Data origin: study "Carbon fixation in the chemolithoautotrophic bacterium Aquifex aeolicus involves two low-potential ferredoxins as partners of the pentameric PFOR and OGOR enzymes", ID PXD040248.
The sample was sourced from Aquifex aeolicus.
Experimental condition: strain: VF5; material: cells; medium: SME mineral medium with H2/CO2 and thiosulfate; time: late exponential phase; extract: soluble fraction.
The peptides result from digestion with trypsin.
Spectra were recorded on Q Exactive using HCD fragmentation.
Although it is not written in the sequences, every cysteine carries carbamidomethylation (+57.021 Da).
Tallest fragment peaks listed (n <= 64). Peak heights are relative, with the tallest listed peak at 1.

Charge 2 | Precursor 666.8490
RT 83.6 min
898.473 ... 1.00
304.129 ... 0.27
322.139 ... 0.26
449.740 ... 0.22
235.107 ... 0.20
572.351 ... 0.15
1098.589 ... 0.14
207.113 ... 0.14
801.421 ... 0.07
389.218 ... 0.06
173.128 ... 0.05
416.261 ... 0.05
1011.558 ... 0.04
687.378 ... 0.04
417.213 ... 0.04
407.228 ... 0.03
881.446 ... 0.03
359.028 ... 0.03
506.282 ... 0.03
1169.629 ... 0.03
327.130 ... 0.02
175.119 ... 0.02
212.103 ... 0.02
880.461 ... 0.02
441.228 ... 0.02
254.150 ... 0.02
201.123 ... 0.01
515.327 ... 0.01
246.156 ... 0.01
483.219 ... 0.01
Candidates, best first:
1. YASLPNDGVGLAR: 99%
Calculated mass: 1331.6834 Da
Precursor mass error: +0.1 ppm
Explained intensity: 95%
Backbone bonds with an ion: 11 of 12
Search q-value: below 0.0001
Organism: Aquifex aeolicus
Precursor neutral mass: 1331.683 Da
Order not shown by the fragments: G10-L11
Fragment matches:
898.473 ... 1.00 y9
304.129 ... 0.27 b3-18
322.139 ... 0.26 b3
449.740 ... 0.22 y9^2
235.107 ... 0.20 b2
572.351 ... 0.15 y6
1098.589 ... 0.14 y11
207.113 ... 0.14 a2
801.421 ... 0.07 y8
389.218 ... 0.06 ?
173.128 ... 0.05 int. SL-28
416.261 ... 0.05 y4
1011.558 ... 0.04 y10
687.378 ... 0.04 y7
417.213 ... 0.04 b4-18
407.228 ... 0.03 ?
881.446 ... 0.03 y9-17
359.028 ... 0.03 ?
506.282 ... 0.03 y10^2
1169.629 ... 0.03 y12
327.130 ... 0.02 int. PND
175.119 ... 0.02 y1
212.103 ... 0.02 int. PN
880.461 ... 0.02 y9-18
441.228 ... 0.02 y9-17^2
254.150 ... 0.02 ?
201.123 ... 0.01 int. SL
515.327 ... 0.01 y5
246.156 ... 0.01 y2
483.219 ... 0.01 int. PNDGV